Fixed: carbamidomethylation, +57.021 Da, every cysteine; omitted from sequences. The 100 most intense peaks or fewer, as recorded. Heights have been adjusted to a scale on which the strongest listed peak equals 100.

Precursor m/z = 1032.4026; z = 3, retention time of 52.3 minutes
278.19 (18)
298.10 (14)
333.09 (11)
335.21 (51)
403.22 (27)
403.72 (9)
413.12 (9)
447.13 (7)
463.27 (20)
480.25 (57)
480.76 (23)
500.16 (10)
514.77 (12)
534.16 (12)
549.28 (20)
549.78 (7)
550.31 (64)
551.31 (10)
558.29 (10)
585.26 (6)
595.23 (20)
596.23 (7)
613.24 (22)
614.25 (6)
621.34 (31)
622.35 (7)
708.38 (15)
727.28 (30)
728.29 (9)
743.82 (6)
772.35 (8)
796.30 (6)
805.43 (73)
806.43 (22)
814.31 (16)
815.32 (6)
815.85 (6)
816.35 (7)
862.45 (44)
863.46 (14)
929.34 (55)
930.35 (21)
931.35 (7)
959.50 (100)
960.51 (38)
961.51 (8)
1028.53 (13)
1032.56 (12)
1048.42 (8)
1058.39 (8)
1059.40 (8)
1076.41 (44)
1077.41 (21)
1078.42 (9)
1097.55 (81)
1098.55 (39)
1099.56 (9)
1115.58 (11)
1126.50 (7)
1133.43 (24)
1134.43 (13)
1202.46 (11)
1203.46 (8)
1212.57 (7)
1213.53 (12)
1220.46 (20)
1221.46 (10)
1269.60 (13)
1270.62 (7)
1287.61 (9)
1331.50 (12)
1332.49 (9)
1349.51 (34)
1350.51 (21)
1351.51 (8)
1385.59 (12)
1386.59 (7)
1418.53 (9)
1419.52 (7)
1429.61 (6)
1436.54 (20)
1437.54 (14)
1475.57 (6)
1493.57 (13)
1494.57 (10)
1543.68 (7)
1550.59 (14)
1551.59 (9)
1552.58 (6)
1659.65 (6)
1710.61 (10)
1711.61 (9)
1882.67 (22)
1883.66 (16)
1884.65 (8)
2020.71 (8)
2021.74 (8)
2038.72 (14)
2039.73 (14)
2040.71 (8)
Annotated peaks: y2 = 278.19 | b2 = 298.10 | int CGD = 333.09 | y3 = 335.21 | y8++ = 403.22 | y8++ M+1 = 403.72 | b3 = 413.12 | y4 = 463.27 | y10++ = 480.25 | y10++ M+1 = 480.76 | b4 = 500.16 | y11-H3PO4++ = 514.77 | y5 = 550.31 | y5 M+1 = 551.31 | y12-H3PO4++ = 558.29 | b5-H2O = 595.23 | b5-H2O M+1 = 596.23 | b5 = 613.24 | b5 M+1 = 614.25 | y6 = 621.34 | y6 M+1 = 622.35 | y7 = 708.38 | b6 = 727.28 | b6 M+1 = 728.29 | b7-H2O = 796.30 | y8 = 805.43 | y8 M+1 = 806.43 | b7 = 814.31 | b7 M+1 = 815.32 | y9 = 862.45 | y9 M+1 = 863.46 | b8 = 929.34 | b8 M+1 = 930.35 | b8 M+2 = 931.35 | y10 = 959.50 | y10 M+1 = 960.51 | y10 M+2 = 961.51 | y11-H3PO4 = 1028.53 | a9 = 1048.42 | b9 = 1076.41 | b9 M+1 = 1077.41 | b9 M+2 = 1078.42 | y11 = 1126.50 | b10 = 1133.43 | b10 M+1 = 1134.43 | b11-H2O = 1202.46 | b11-H2O M+1 = 1203.46 | y12 = 1213.53 | b11 = 1220.46 | b11 M+1 = 1221.46 | y14-H3PO4 = 1287.61 | b12-H2O = 1331.50 | b12-NH3 = 1332.49 | b12 = 1349.51 | b12 M+1 = 1350.51 | b12 M+2 = 1351.51 | y14 = 1385.59 | y14 M+1 = 1386.59 | b13-H2O = 1418.53 | b13 = 1436.54 | b13 M+1 = 1437.54 | b14 = 1493.57 | b14 M+1 = 1494.57 | b15 = 1550.59 | b15 M+1 = 1551.59 | y17 = 1659.65 | b16 = 1710.61 | b16 M+1 = 1711.61 | b18 = 1882.67 | b20-H3PO4 = 2038.72 | b20-H3PO4 M+1 = 2039.73
Suggested sequence: HCDSINSDFGSESGGCGDSS[Phospho]PGPSASQGPR[Label:13C(6)]
How sure: high, 99%
Other candidates: none close
Mods: phosphorylation on S20 and a heavy SILAC label on R30 | Calculated mass: 3094.1762 Da | Precursor mass error: +3.2 ppm | Bond coverage: 26 of 29 | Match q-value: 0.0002 | From protein: Serine/threonine-protein kinase Nek9 (NEK9, Q8TD19) | Position in protein: 10-39 | Observed mass: 3094.186 Da | Order not fixed by the main ion series: H1-C2, G17-D18, P29-R30

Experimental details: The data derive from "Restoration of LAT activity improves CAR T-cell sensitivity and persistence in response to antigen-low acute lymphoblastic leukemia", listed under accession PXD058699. The sample analysed here came from Homo sapiens. Sample details: strain: Jurkat (CD22BBz CAR clone) co-incubated with NALM6; material: cells; time: 15 min co-incubation; extract: phosphopeptides (TiO2 and Fe-NTA enrichment); fraction: high pH fraction 11. The digesting enzyme was trypsin. Instrument = Q Exactive HF-X; fragmentation = HCD.